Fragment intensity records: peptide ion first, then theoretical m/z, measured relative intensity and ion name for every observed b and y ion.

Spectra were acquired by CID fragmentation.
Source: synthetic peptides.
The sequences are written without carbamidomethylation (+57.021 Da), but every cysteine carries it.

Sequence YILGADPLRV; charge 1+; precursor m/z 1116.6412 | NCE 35
387.271 1 y(3)
390.239 1 b(3)
484.324 100 y(4)
518.297 1 b(5)
599.351 1 y(5)
633.324 1 b(6)
670.388 1 y(6)
727.410 1 y(7)
730.377 1 b(7)
840.494 1 y(8)
843.461 1 b(8)
953.578 1 y(9)
999.562 13 b(9)

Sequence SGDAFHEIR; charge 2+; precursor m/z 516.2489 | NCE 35
145.061 1 b(2)
175.119 13 y(1)
260.088 27 b(3)
277.656 16 y(4)^2
288.203 61 y(2)
331.125 15 b(4)
351.190 12 y(5)^2
372.651 1 b(7)^2
386.709 50 y(6)^2
417.246 42 y(3)
429.193 1 b(8)^2
444.222 40 y(7)^2
472.733 18 y(8)^2
478.193 15 b(5)
554.305 100 y(4)
615.252 21 b(6)
701.373 65 y(5)
744.295 56 b(7)
772.410 18 y(6)
857.379 19 b(8)
887.437 7 y(7)
944.458 1 y(8)

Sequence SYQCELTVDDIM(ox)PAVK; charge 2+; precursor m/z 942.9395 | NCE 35
317.218 2 y(3)
379.161 1 b(3)
414.271 48 y(4)
502.260 1 y(9)^2
539.192 4 b(4)
552.784 1 y(10)^2
561.307 28 y(5)
609.326 1 y(11)^2
668.234 9 b(5)
674.391 8 y(6)
753.863 2 y(13)^2
781.319 18 b(6)
789.417 20 y(7)
817.892 19 y(14)^2
882.366 15 b(7)
899.424 5 y(15)^2
904.444 100 y(8)
981.435 17 b(8)
1003.513 38 y(9)
1096.462 7 b(9)
1104.561 52 y(10)
1211.489 4 b(10)
1217.645 18 y(11)
1324.573 14 b(11)
1346.687 6 y(12)
1471.608 37 b(12)
1506.718 10 y(13)
1568.661 1 b(13)
1634.776 1 y(14)
1639.698 3 b(14)
1738.766 20 b(15)

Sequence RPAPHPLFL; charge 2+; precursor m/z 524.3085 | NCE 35
254.161 5 b(2)
279.170 18 y(2)
280.159 12 b(5)^2
325.198 2 b(3)
328.685 14 b(6)^2
362.213 2 y(6)^2
385.227 82 b(7)^2
392.254 1 y(3)
397.732 1 y(7)^2
422.251 2 b(4)
446.258 1 y(8)^2
458.761 100 b(8)^2
489.307 45 y(4)
559.310 88 b(5)
626.366 1 y(5)
656.363 1 b(6)
723.419 2 y(6)
769.447 19 b(7)
794.456 3 y(7)
891.509 2 y(8)
916.515 4 b(8)

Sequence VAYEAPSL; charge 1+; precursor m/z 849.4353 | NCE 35
316.187 22 y(3)
334.176 2 b(3)
387.224 15 y(4)
463.219 6 b(4)
516.266 14 y(5)
534.256 100 b(5)
631.309 9 b(6)
679.330 14 y(6)
718.341 12 b(7)
750.367 1 y(7)